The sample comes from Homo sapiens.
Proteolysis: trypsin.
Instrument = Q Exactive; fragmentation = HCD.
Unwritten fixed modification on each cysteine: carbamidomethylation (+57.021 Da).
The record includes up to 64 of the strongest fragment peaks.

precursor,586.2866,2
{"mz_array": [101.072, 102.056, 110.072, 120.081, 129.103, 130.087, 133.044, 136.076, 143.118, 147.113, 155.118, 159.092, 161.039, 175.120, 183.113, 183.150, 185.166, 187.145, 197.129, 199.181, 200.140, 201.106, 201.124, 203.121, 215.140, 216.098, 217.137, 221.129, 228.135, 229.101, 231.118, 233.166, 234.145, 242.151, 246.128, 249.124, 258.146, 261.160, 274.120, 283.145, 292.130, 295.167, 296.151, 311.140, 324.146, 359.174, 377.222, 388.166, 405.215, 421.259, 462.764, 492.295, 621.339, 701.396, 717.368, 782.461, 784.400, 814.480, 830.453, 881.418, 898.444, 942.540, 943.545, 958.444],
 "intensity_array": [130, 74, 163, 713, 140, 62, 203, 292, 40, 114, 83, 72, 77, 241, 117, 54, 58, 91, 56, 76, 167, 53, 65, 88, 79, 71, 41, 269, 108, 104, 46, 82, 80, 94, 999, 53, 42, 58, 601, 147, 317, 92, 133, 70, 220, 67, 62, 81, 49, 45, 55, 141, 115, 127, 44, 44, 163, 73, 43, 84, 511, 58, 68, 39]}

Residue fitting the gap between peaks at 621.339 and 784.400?
The separation is 163.061, consistent with tyrosine (Y) at residue mass 163.063.

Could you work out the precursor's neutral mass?
Neutral mass: 1170.559 Da; formula: (m/z − 1.00728) × 2.

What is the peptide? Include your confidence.
CINYEAFVR
Reliability: high, 99%

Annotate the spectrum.
102.06 imm E, 120.08 imm F, 133.04 a1, 136.08 imm Y, 175.12 y1, 200.14 int IN-CO, 228.14 int IN, 246.13 a2, 274.12 b2, 388.17 b3, 421.26 y3, 492.30 y4, 621.34 y5, 784.40 y6, 881.42 y7-NH3, 898.44 y7

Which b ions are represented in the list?
b2 and b3.

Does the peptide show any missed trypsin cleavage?
Count: 0.

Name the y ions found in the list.
y1, y3, y4, y5, y6 and y7.

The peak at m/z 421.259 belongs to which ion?
For m/z 421.259, the assignment is y3: the last 3 residues (FVR), charge 1+.